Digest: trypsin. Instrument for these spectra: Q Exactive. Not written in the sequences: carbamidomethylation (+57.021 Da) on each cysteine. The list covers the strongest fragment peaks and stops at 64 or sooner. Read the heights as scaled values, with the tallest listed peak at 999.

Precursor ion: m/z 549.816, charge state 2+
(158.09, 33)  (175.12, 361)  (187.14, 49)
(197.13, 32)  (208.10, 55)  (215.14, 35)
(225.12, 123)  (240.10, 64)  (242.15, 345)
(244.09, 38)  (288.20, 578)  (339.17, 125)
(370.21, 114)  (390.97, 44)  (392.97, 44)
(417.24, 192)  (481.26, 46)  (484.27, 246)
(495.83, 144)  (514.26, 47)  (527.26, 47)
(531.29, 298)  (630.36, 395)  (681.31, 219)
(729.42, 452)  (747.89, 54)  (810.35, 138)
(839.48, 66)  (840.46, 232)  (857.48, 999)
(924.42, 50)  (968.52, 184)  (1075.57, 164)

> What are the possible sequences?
{"IQQVVNELR": "99%"}

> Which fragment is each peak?
m/z 175.12: y(1) +R
m/z 288.20: y(2) +L
m/z 417.24: y(3) +E
m/z 531.29: y(4) +N
m/z 630.36: y(5) +V
m/z 729.42: y(6) +V
m/z 857.48: y(7) +Q
m/z 242.15: b(2) +IQ
m/z 370.21: b(3) +Q
m/z 158.09: y(1)-NH3
m/z 514.26: y(4)-NH3
m/z 839.48: y(7)-H2O
m/z 840.46: y(7)-NH3
m/z 968.52: y(8)-NH3
m/z 484.27: y(8)-H2O++
m/z 225.12: b(2)-NH3
m/z 244.09: internal NE

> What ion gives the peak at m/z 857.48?
What appears at m/z 857.48 is y(7), namely the last 7 residues (QVVNELR), charge 1+.

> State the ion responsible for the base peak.
The signal at m/z 857.48 is annotated y(7): the last 7 residues (QVVNELR), charge 1+.

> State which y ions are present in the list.
y1, y2, y3, y4, y5, y6 and y7.

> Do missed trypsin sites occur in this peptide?
None.